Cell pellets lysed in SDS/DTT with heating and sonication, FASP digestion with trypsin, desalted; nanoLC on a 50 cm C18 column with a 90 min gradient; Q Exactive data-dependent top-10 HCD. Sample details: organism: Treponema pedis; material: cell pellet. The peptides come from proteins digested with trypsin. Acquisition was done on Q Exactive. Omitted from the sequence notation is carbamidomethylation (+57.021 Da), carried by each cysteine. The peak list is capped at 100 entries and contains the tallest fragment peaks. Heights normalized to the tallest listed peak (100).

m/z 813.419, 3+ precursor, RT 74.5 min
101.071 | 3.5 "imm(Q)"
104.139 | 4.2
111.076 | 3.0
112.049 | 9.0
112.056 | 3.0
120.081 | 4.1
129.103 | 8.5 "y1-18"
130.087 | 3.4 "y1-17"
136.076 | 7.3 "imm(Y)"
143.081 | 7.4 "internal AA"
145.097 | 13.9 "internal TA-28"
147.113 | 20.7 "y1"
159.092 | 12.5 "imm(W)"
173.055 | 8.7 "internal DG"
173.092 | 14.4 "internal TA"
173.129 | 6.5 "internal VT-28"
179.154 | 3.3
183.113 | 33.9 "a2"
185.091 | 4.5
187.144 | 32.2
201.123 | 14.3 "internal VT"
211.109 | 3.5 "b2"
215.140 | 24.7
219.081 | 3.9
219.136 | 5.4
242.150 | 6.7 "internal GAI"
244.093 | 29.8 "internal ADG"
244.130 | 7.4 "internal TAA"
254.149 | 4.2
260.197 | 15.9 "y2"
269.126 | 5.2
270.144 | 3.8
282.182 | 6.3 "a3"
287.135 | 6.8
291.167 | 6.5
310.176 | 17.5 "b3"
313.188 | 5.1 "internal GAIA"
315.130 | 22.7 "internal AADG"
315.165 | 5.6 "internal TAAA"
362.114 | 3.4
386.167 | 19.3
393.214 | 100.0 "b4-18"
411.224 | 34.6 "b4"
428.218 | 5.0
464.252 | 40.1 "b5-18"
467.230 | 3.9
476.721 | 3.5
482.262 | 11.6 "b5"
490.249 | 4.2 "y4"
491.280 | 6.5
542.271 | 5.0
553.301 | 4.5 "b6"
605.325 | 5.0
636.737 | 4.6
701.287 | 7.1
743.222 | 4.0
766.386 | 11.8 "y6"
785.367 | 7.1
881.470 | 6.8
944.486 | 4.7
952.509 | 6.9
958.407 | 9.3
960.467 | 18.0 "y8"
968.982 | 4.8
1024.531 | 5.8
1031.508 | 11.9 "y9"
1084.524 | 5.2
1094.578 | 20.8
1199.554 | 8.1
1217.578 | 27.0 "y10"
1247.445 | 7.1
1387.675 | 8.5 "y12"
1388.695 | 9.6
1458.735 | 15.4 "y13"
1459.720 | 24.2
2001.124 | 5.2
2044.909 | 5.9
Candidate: (pyro)-QVVTAAADGAIAGIWAGHYIDDIK, high
Formula: C111H168N28O34 | Calculated mass: 2437.2278 Da | Intensity explained: 64% | Cleavages seen: 14 of 23 | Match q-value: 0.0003 | Observed mass: 2437.235 Da | Residues whose order the peaks leave open: Q1-V2, A7-I11, G13-I14, G17-H18, Y19-I20